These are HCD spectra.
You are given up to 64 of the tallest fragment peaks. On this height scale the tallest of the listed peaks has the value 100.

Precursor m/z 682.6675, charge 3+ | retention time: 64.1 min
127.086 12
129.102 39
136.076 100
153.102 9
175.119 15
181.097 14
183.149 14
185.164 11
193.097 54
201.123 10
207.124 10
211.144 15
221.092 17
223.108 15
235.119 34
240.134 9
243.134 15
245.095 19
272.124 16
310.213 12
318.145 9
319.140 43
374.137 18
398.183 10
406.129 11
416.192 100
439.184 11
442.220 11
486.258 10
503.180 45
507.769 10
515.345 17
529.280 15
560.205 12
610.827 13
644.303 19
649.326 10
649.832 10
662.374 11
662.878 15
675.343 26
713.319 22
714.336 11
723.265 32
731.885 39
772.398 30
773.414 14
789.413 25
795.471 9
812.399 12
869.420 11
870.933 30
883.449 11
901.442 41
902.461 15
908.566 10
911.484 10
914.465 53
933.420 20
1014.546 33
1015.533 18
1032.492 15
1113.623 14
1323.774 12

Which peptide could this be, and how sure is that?
YGPM[Oxidation]EEPLVIEKDLPHY [99%]

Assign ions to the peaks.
[(136.076, "Imm-Y"), (193.097, "a2"), (221.092, "b2"), (310.213, "internal PLV"), (318.145, "b3"), (319.140, "y2"), (374.137, "internal PM[Oxidation]E"), (398.183, "y3-H2O"), (406.129, "internal M[Oxidation]EE"), (416.192, "y3"), (442.220, "y7-H2O²⁺"), (486.258, "internal IEKD"), (503.180, "internal PM[Oxidation]EE"), (507.769, "y8²⁺"), (529.280, "y4"), (644.303, "y5"), (662.374, "y11²⁺"), (662.878, "y11²⁺+i"), (713.319, "internal PM[Oxidation]EEPL"), (723.265, "b6"), (772.398, "y6"), (901.442, "y7")]

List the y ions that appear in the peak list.
y2, y3, y4, y5, y6, y7, y8 and y11.

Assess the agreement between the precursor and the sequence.
Taking 682.6678 as the calculated m/z, the error equals -0.4 ppm.